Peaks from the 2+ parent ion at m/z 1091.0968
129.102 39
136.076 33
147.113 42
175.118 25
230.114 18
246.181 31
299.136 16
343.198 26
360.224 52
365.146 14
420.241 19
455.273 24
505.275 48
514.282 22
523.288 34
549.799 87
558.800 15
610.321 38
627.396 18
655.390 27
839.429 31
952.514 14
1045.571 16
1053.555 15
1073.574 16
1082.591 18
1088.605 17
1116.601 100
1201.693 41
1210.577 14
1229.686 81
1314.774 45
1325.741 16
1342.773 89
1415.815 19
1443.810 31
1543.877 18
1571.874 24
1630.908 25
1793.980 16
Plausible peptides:
* RNAITVTTSTAIITQSYNVK - very high
Mods: none; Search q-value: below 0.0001; Stretches of unproven order: R1-I4, T5-V6, T7-T10
Identified fragments: 147.113 y1, 246.181 y2, 360.224 y3, 523.288 y4, 610.321 y5, 839.429 y7, 952.514 y8, 455.273 b4, 655.390 b6, 1045.571 b10, 1116.601 b11, 558.800 b11^2, 1229.686 b12, 1342.773 b13, 1443.810 b14, 1571.874 b15, 129.102 y1-H2O, 343.198 y3-NH3, 505.275 y4-H2O, 514.282 b10-H2O^2, 549.799 b11-H2O^2, 1325.741 b13-NH3, 627.396 a6, 1088.605 a11, 1201.693 a12, 1314.774 a13, 1415.815 a14, 1543.877 a15, 1082.591 prec-NH3^2, 230.114 int. TQ, 365.146 int. SYN, 136.076 imm Y

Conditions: The sample analysed here came from Prevotella intermedia ATCC 25611 = DSM 20706. Recorded for this sample: strain: ATCC 25611; medium: brain-heart infusion and tryptic soy broth with hemin, vitamin K and cysteine; time: 24 h growth. Enzymatic digestion was performed using trypsin. Tandem mass spectra were obtained on Orbitrap Fusion Lumos.